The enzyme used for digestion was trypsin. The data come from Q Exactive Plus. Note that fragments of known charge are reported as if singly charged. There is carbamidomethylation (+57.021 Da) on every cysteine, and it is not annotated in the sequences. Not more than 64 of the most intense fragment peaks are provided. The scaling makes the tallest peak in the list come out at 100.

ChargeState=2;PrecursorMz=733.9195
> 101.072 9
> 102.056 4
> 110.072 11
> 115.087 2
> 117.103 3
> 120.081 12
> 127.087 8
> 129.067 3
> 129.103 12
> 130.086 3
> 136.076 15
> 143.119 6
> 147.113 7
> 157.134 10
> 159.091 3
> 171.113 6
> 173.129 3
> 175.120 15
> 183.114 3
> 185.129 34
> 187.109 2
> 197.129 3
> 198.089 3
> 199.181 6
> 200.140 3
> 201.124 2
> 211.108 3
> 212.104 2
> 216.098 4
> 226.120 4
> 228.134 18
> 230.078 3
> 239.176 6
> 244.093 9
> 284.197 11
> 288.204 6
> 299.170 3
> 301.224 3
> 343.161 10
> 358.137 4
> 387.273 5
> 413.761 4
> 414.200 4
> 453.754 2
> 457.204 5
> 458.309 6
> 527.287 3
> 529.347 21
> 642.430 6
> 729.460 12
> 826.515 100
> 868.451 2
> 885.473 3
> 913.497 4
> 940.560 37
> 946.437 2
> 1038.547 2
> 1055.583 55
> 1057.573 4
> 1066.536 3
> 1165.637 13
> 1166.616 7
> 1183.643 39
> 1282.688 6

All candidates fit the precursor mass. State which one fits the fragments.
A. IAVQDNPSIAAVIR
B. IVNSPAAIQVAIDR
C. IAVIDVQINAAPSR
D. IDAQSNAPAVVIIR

The peptide is IAVQDNPSIAAVIR (A).

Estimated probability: 99%
Annotated peaks: 175.120 = y(1) | 288.204 = y(2) | 387.273 = y(3) | 458.309 = y(4) | 529.347 = y(5) | 642.430 = y(6) | 729.460 = y(7) | 826.515 = y(8) | 413.761 = y(8)++ | 940.560 = y(9) | 1055.583 = y(10) | 1183.643 = y(11) | 185.129 = b(2) | 284.197 = b(3) | 527.287 = b(5) | 1165.637 = y(11)-H2O | 1166.616 = y(11)-NH3 | 157.134 = a(2) | 143.119 = int(AV-CO) | 171.113 = int(AV) | 173.129 = int(SI-CO) | 183.114 = int(SI-H2O) | 200.140 = int(VQ-CO) | 201.124 = int(SI) | 212.104 = int(NP) | 216.098 = int(QD-CO) | 228.134 = int(VQ) | 230.078 = int(DN) | 244.093 = int(QD) | 299.170 = int(AVQ) | 343.161 = int(VQD) | 358.137 = int(QDN) | 414.200 = int(AVQD) | 457.204 = int(VQDN) | 101.072 = immonium Q